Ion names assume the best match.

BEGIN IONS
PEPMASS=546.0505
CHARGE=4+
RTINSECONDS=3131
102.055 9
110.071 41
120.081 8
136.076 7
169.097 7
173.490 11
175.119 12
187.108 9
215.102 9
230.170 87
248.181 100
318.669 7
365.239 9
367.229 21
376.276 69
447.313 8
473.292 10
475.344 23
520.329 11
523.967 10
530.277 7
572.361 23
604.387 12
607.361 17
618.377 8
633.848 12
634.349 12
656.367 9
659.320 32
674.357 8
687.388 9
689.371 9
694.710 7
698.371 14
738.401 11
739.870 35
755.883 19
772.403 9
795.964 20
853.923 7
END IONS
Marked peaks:
376.276 y1+
475.344 y2+
604.387 y3+
633.848 y8++
698.371 y9++
755.883 y10++
656.367 y12+++
694.710 y13+++
215.102 b2+
572.361 b3+
739.870 b10++
853.923 b12++
689.371 y9-H2O++
187.108 a2+
687.388 internal DK(tmt)VD
102.055 Imm-E
136.076 Imm-Y
230.170 whole tag
634.349 y8++ isotope
Best match: VDK(tmt)VDEERYDVEVK(tmt)
Probability: 0.99
Molecular formula: C90[13C]8H159N21[15N]2O32 | Calculated monoisotopic mass: 2180.1731 Da | Mass error: -0.1 ppm | Explained intensity: 51% | Cleavages seen: 10 of 13 | Precursor neutral mass: 2180.173 Da

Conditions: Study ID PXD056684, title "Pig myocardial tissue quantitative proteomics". Taxonomy: Sus scrofa domesticus. Myocardial proteins were digested with trypsin on 30K filters and labelled with TMT10plex. Peptides were separated on a 50 cm C18 nano-column with a 300 min gradient and analysed on an Orbitrap Fusion by DDA with HCD fragmentation. The sample: strain: Large White; material: myocardial tissue. Proteins were proteolysed with trypsin. Instrument = Orbitrap Fusion; fragmentation = HCD.